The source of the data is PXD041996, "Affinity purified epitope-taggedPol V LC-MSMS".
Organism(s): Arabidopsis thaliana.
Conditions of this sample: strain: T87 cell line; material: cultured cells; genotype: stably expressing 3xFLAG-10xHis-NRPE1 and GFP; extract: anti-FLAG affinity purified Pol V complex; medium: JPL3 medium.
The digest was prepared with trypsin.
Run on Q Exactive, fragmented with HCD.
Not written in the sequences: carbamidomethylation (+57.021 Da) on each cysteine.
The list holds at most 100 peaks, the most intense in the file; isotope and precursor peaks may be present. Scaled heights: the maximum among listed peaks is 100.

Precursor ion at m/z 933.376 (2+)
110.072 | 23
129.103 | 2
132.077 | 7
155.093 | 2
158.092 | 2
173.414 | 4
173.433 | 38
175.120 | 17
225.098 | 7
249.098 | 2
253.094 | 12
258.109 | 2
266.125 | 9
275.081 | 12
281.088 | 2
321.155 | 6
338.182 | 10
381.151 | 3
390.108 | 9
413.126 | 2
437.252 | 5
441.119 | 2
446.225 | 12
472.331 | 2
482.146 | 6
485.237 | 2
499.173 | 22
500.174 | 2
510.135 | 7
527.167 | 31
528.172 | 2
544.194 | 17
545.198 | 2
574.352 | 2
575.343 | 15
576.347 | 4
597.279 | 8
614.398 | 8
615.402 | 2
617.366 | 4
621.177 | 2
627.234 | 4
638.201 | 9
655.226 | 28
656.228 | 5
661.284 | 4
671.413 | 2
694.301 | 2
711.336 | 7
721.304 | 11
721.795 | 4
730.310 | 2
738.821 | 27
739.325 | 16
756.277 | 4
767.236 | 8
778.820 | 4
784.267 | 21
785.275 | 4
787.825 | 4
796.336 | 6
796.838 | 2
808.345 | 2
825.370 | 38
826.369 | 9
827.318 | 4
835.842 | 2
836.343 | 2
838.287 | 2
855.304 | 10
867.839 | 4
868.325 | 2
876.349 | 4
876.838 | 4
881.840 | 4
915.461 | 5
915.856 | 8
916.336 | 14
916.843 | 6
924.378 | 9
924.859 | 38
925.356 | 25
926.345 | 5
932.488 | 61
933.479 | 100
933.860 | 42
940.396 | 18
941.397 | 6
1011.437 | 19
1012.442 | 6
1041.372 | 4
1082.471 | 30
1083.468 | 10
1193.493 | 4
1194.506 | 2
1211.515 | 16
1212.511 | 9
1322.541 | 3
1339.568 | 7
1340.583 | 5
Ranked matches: {"NCDHQEAADNNCVYR": 0.99}
PTMs: only the fixed ones
Explained intensity: 58%
Backbone bonds with an ion: 13 of 14
Observed mass: 1864.737 Da
What each peak is:
- 175.12: y1
- 338.18: y2
- 437.25: y3
- 597.28: y4
- 825.37: y6
- 940.40: y7
- 1011.44: y8
- 1082.47: y9
- 1211.52: y10
- 1339.57: y11
- 738.82: y12++
- 796.34: y13++
- 876.35: y14++
- 275.08: b2
- 390.11: b3
- 527.17: b4
- 655.23: b5
- 784.27: b6
- 855.30: b7
- 926.35: b8
- 1041.37: b9
- 158.09: y1-NH3
- 321.16: y2-NH3
- 694.30: y5-NH3
- 808.35: y6-NH3
- 1193.49: y10-H2O
- 1322.54: y11-NH3
- 661.28: y11-H2O++
- 730.31: y12-NH3++
- 787.83: y13-NH3++
- 867.84: y14-NH3++
- 638.20: b5-NH3
- 767.24: b6-NH3
- 838.29: b7-NH3
- 756.28: b13-NH3++
- 499.17: a4
- 627.23: a5
- 924.86: parent-NH3++
- 225.10: internal DH-CO
- 253.09: internal DH
- 258.11: internal QE
- 266.13: internal HQ
- 381.15: internal DHQ
- 413.13: internal CDH
- 110.07: imm. H
- 500.17: a4 isotope
- 528.17: b4 isotope
- 656.23: b5 isotope
- 739.33: y12++ isotope
- 785.28: b6 isotope
- 796.84: y13++ isotope
- 826.37: y6 isotope
- 925.36: parent-NH3++ isotope
- 941.40: y7 isotope
- 1012.44: y8 isotope
- 1083.47: y9 isotope
- 1194.51: y10-H2O isotope
- 1212.51: y10 isotope
- 1340.58: y11 isotope